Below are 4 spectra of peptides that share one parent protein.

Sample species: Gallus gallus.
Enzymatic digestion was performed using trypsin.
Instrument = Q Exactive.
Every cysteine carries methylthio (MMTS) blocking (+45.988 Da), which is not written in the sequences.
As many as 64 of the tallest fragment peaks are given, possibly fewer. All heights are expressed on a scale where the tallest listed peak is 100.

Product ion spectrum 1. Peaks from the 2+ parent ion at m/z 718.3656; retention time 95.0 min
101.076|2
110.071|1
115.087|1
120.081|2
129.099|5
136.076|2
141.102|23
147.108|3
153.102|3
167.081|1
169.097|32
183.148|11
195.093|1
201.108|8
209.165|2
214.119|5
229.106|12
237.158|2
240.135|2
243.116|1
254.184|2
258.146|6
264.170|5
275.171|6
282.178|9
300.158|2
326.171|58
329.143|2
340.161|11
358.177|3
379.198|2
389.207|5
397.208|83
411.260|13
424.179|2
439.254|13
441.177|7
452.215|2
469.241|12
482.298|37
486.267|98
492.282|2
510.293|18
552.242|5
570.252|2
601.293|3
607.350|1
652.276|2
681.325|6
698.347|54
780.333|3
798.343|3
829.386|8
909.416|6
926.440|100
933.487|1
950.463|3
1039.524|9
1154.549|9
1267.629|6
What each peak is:
141.102 a2
169.097 b2
254.184 a3
258.146 y2-17
264.170 b3-18
275.171 y2
282.178 b3
326.171 int. PLD
340.161 int. PNQ
379.198 b4-18
397.208 b4
424.179 int. PDPN
439.254 int. PLDI
441.177 int. PMPD
469.241 y4-17
482.298 a5
486.267 y4
492.282 b5-18
510.293 b5
552.242 int. PDPNQ
601.293 y5
607.350 b6
652.276 int. PMPDPN
681.325 y6-17
698.347 y6
829.386 y7
909.416 y8-17
926.440 y8
950.463 b9
1039.524 y9
1154.549 y10
1267.629 y11
Plausible peptides:
1. APLDIPMPDPNQK, 0.99

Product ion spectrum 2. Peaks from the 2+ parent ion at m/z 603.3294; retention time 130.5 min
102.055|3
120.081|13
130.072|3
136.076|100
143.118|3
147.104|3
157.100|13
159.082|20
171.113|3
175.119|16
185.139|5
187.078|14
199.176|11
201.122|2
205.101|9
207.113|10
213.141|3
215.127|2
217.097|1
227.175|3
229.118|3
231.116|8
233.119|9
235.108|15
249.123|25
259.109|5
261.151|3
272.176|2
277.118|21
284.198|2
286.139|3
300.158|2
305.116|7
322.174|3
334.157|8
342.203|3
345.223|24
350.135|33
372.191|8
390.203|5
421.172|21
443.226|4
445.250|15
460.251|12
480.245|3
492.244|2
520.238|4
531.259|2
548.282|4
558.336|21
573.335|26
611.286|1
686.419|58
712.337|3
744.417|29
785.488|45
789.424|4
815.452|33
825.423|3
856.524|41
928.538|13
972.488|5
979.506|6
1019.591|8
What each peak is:
136.076 imm. Y
143.118 int. AV-28
171.113 int. AV
175.119 y1
201.122 int. LD-28
207.113 int. AY-28
227.175 int. LL
229.118 int. LD
235.108 int. AY
284.198 int. AVL
286.139 int. DAV
300.158 int. LDA
342.203 int. LLD
345.223 y3
350.135 b3
421.172 b4
443.226 y4-17
460.251 y4
492.244 a5
520.238 b5
573.335 y5
686.419 y6
785.488 y7
856.524 y8
1019.591 y9
Plausible peptides:
1. DAYAVLLDAVR, 0.99

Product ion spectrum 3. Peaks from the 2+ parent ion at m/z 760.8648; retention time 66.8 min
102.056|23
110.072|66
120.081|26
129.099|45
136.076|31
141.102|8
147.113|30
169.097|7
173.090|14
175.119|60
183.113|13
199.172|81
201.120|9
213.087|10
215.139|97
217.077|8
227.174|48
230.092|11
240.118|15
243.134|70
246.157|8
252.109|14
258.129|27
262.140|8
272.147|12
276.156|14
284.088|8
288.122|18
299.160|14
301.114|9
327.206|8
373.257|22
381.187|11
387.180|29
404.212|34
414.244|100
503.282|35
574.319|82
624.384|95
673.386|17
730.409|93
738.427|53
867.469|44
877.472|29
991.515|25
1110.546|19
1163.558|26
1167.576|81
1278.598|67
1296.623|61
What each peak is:
102.056 imm. E
120.081 imm. F
147.113 y1
215.139 a2
243.134 b2
276.156 y2
404.212 y3
503.282 y4
574.319 y5
673.386 y6
730.409 y7
877.472 y8
991.515 y9
1163.558 y11
1278.598 y12
Plausible peptides:
1. IEDGDNFGVAVQEK, 0.99

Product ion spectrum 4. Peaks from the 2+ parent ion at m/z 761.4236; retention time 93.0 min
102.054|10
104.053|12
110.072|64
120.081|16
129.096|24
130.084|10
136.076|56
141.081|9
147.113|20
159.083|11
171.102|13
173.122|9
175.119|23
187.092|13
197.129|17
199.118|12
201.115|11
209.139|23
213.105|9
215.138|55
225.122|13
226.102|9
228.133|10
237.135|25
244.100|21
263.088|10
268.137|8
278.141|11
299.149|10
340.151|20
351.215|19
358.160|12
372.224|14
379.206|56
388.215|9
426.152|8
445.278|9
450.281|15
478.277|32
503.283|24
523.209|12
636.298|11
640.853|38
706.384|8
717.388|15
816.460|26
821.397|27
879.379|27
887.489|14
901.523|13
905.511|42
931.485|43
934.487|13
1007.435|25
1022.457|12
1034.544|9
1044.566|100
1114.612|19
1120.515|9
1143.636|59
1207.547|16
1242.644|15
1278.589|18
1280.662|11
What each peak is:
102.054 imm. E
110.072 imm. H
175.119 y1
351.215 a4
379.206 b4
450.281 a5
478.277 b5
640.853 y12^2
706.384 b7
717.388 y7
816.460 y8
931.485 y9
1044.566 y10
1143.636 y11
Plausible peptides:
1. AAVHVLDVAELSAAR, 0.99
Likely co-fragmented peptide: EIASLQNELACQR/2 at m/z 760.86, with y4 523.209, y5 636.298, y7 879.379, y8 1007.435, y10 1207.547, y11 1278.589

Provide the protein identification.
Proteasome activator complex subunit 1 (PSME1, A0A8V0XHF1).

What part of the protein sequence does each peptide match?
APLDIPMPDPNQK (89-101), IEDGDNFGVAVQEK (156-169), AAVHVLDVAELSAAR (213-227), DAYAVLLDAVR (235-245).

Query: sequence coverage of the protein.
Sequence coverage is 20% (53 of 263 residues).